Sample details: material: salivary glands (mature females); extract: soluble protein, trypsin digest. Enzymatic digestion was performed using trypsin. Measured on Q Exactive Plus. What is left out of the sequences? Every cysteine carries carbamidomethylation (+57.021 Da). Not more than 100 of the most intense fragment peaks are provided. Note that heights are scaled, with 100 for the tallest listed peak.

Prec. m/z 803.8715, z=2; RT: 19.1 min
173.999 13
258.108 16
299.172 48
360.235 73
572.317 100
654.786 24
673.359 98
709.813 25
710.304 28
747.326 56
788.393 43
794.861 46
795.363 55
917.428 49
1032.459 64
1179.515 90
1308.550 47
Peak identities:
mz,ion
258.108,int(QE)
299.172,b3
360.235,y3
572.317,y5
654.786,y11++
673.359,y6
709.813,y12-H2O++
710.304,y12-NH3++
747.326,y13++
788.393,y7
794.861,p-H2O++
795.363,p-NH3++
917.428,y8
1032.459,y9
1179.515,y10
1308.550,y11
Assignment: LGQEFDEDTPDGRK (confidence 99%)
Mods: none; Cleavages seen: 9 of 13; Measured neutral mass: 1605.728 Da; Order not shown by the fragments: G2-Q3, P10-D11, G12-K14